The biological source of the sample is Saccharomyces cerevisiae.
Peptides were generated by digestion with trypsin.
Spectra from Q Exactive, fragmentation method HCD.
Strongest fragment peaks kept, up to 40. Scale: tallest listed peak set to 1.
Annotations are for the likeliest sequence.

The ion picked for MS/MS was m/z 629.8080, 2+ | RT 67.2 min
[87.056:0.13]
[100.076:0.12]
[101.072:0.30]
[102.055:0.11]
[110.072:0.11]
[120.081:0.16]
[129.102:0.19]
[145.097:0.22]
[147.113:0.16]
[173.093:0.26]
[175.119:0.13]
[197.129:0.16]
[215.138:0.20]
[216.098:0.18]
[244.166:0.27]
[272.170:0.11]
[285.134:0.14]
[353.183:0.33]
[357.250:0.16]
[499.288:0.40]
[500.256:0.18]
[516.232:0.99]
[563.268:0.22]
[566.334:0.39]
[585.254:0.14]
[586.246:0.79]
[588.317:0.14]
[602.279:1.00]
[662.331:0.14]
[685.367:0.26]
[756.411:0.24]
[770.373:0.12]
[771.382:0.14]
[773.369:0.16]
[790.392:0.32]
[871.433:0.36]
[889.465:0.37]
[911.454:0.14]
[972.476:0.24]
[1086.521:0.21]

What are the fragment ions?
{"147.11": "y1 +K", "244.17": "y2 +P", "499.29": "y5 +GPT", "685.37": "y6 +W", "756.41": "y7 +A", "871.43": "y8 +D", "972.48": "y9 +T", "1086.52": "y10 +N", "173.09": "b2 +AT", "129.10": "y1-H2O", "145.10": "a2", "353.18": "int(GPTP)", "87.06": "immonium N"}

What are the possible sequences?
ATNTDAWGPTPK
ID confidence: 0.99
Close rivals: none in contention

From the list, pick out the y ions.
y1, y2, y5, y6, y7, y8, y9 and y10.

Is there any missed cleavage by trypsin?
It has none.